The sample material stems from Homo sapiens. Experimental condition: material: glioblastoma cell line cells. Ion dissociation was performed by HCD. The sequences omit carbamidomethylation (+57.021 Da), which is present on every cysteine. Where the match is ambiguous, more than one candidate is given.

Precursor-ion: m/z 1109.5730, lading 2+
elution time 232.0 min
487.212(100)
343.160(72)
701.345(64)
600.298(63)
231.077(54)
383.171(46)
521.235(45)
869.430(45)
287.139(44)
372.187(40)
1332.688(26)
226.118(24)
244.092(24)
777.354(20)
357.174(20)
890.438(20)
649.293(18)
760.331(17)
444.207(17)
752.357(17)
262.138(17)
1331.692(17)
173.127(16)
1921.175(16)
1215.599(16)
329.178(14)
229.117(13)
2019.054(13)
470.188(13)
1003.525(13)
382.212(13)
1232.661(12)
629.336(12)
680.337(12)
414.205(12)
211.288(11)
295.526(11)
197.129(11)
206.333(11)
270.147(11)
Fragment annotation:
262.138 y2
521.235 y4
649.293 y5
777.354 y6
890.438 y7
1003.525 y8
1331.692 y11
372.187 b3
487.212 b4
600.298 b5
701.345 b6
1215.599 b11
760.331 y6-NH3
226.118 b2-H2O
470.188 b4-NH3
869.430 b8-H2O
229.117 internal DL
244.092 internal QD
329.178 internal VQT
343.160 internal VQD
357.174 internal QDL
1332.688 y11+i
ID: (+43.01)-TVQDLTSVVQTLLQQMQDK
Assignment confidence: high
Modifications: carbamylation on the N-terminus | Molecular formula: C93H160N26O34S | Calculated mass: 2217.1311 Da | Mass error: +0.2 ppm | Matched intensity: 67% | Organism: Homo sapiens | Order not shown by the fragments: T1-Q3, S7-V8, V9-T11, M16-Q17, D18-K19